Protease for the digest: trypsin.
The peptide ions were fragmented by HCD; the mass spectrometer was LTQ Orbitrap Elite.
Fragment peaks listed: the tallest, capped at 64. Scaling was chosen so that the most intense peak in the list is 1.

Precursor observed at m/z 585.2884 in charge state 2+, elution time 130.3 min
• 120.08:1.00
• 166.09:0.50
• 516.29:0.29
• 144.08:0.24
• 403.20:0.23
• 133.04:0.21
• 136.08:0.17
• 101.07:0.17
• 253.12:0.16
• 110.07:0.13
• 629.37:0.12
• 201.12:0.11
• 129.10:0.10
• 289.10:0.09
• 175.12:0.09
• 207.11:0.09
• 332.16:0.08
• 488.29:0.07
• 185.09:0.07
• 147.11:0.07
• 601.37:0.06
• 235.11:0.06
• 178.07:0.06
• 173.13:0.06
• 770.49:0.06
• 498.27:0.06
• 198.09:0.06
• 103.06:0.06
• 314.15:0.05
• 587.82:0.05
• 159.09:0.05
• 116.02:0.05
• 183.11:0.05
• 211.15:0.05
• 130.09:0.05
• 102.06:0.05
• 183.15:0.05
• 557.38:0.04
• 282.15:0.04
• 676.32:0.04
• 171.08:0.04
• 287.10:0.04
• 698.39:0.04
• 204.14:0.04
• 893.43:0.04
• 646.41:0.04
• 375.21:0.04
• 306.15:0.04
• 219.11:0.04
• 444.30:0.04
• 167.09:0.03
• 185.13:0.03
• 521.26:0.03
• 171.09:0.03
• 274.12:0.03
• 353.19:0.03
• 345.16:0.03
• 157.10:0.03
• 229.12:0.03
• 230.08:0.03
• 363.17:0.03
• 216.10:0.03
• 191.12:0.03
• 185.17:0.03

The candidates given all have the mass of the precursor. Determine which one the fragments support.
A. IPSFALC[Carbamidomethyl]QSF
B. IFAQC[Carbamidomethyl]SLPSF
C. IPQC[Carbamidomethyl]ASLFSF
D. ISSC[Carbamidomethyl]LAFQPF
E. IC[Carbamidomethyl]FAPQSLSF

Option A: IPSFALC[Carbamidomethyl]QSF.

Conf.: 99%
Fragment annotation: imm. F = 120.08 | y1 = 166.09 | b5 = 516.29 | internal-PSFA = 403.20 | imm. C(cam) = 133.04 | imm. Q = 101.07 | y2 = 253.12 | b6 = 629.37 | internal-PSF = 332.16 | a5 = 488.29 | a6 = 601.37 | y2-18 = 235.11 | b5-18 = 498.27 | internal-PSF-18 = 314.15 | b2 = 211.15 | a2 = 183.15 | internal-PSFALC[Carbamidomethyl] = 676.32 | internal-SFA = 306.15 | internal-ALC[Carbamidomethyl] = 345.16 | y3-18 = 363.17